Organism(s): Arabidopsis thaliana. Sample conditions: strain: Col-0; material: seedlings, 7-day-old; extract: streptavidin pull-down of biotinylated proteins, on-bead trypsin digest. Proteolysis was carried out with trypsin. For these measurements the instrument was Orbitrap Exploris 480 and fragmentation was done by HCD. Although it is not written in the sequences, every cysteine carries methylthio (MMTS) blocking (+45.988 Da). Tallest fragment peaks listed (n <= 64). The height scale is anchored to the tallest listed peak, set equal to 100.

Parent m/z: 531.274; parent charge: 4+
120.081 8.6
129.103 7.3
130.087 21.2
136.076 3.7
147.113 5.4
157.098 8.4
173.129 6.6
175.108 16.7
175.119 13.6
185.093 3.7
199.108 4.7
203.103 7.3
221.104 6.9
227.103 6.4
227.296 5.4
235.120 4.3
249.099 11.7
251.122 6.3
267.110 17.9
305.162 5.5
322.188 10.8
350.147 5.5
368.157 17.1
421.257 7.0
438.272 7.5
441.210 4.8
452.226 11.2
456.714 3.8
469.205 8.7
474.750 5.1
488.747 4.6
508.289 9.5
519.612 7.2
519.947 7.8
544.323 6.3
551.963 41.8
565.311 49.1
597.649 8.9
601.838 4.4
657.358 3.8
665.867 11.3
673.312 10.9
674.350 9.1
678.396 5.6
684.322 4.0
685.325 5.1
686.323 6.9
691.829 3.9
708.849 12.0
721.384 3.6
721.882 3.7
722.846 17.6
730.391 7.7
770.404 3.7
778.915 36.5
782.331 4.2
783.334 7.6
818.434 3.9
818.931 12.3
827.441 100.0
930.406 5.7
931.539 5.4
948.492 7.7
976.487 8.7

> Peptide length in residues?
Number of residues: 19.

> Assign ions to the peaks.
{"y1 +R": 175.119, "y2 +F": 322.188, "y3 +V": 421.257, "y4 +S": 508.289, "y5 +G": 565.311, "y6 +I": 678.396, "y9 +PGV": 931.539, "y10^2 +R": 544.323, "y11^2 +D": 601.838, "y12^2 +Q": 665.867, "y13^2 +E": 730.391, "y14^2 +P": 778.915, "y14^3": 519.612, "y15^2 +P": 827.441, "y15^3": 551.963, "y16^3 +H": 597.649, "y18^3 +TE": 674.350, "b2 +TT": 203.103, "b4 +EH": 469.205, "b12^2": 673.312, "b13^2 +V": 722.846, "y2-NH3": 305.162, "y12-NH3^2": 657.358, "y13-H2O^2": 721.384, "y14-NH3^2": 770.404, "y15-H2O^2": 818.434, "y15-NH3^2": 818.931, "b2-H2O": 185.093, "a2": 175.108, "a4": 441.210, "GV-CO internal": 129.103, "GV internal": 157.098, "PE-CO internal": 199.108, "PE internal": 227.103, "HP internal": 235.120, "EH-H2O internal": 249.099, "EH internal": 267.110, "TEH-H2O internal": 350.147, "TEH internal": 368.157, "immonium F": 120.081, "y14^3 iso1": 519.947, "y13-H2O^2 iso1": 721.882}

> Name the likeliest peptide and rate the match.
TTEHPPEQDRPGVIGSVFR - 99%

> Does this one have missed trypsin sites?
There are none.

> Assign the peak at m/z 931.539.
m/z 931.539 represents y9, namely the last 9 residues (PGVIGSVFR), charge 1+.